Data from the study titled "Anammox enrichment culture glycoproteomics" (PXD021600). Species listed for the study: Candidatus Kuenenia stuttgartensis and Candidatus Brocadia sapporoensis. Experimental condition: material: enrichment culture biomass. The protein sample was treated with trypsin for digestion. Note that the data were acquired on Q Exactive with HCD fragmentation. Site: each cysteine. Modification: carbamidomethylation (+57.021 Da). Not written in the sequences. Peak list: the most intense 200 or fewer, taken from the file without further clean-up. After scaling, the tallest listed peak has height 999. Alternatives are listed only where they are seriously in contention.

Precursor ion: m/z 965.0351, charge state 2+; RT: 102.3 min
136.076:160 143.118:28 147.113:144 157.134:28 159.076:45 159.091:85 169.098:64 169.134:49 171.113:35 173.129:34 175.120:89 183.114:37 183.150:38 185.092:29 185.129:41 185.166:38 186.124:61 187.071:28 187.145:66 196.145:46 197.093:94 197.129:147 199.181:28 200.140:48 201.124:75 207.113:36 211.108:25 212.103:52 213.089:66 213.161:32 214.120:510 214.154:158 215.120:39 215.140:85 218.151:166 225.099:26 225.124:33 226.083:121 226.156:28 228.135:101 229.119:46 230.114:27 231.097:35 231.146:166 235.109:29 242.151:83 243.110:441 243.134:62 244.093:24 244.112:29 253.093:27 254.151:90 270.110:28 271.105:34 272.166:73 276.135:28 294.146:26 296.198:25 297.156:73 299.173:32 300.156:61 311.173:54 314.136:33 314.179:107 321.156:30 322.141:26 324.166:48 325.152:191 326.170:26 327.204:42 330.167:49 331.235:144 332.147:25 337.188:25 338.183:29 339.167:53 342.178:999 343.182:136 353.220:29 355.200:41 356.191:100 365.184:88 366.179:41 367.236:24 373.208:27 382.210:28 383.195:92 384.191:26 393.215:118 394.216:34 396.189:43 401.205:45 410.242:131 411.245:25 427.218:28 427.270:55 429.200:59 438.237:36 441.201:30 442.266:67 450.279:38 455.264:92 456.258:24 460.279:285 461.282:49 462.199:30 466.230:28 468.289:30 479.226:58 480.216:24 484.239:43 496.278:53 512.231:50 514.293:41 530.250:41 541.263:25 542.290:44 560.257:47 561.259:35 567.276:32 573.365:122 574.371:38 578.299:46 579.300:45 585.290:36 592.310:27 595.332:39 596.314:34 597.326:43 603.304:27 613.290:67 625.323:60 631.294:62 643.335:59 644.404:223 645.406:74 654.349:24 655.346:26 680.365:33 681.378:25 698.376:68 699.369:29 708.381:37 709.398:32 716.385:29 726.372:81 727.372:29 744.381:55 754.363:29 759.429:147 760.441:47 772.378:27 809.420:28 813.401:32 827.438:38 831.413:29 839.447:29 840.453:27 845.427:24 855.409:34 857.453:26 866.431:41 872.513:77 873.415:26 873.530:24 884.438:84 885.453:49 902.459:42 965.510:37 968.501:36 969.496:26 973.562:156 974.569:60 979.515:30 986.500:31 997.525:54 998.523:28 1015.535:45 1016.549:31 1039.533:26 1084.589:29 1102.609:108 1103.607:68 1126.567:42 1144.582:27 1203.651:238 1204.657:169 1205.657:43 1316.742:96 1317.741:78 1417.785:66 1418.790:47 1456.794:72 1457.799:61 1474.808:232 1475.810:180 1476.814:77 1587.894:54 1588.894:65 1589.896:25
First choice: VNQIGTLTETLDAIELAK (confidence 99%)
Elemental formula: C84H145N21O30
Error: +4.7 ppm
Matched intensity: 57%
Source protein: Enolase (eno, Q1PYT0)
Residues: 340-357
Residues the ladder does not order: V1-N2
Interpreted peaks:
147.113: y1
218.151: y2
331.235: y3
460.279: y4
573.365: y5
644.404: y6
759.429: y7
872.513: y8
973.562: y9
1102.609: y10
1203.651: y11
1316.742: y12
1417.785: y13
709.398: y13^2
1474.808: y14
1587.894: y15
214.120: b2
342.178: b3
455.264: b4
200.140: y2-H2O
201.124: y2-NH3
442.266: y4-H2O
1084.589: y10-H2O
1456.794: y14-H2O
197.093: b2-NH3
324.166: b3-H2O
325.152: b3-NH3
438.237: b4-NH3
186.124: a2
427.270: a4
143.118: internal IG-CO
157.134: internal AI-CO
159.076: internal GT
171.113: internal IG
185.129: internal AI
187.071: internal DA
187.145: internal TL-CO
197.129: internal TL-H2O
213.089: internal TE-H2O
214.154: internal QI-CO
215.140: internal TL
225.124: internal IE-H2O
229.119: internal LD
231.097: internal TE
242.151: internal QI
243.110: internal NQ
243.134: internal IE
299.173: internal QIG
300.156: internal LDA
314.136: internal TET-H2O
330.167: internal TLD
332.147: internal TET
373.208: internal GTLT
401.205: internal TLDA
429.200: internal DAIE
215.120: b2 isotope
244.112: internal NQ isotope
343.182: b3 isotope
461.282: y4 isotope
574.371: y5 isotope
645.406: y6 isotope
974.569: y9 isotope
1103.607: y10 isotope
1204.657: y11 isotope
1205.657: y11 2nd isotope
1317.741: y12 isotope
1418.790: y13 isotope
1457.799: y14-H2O isotope
1475.810: y14 isotope
1476.814: y14 2nd isotope
1588.894: y15 isotope
1589.896: y15 2nd isotope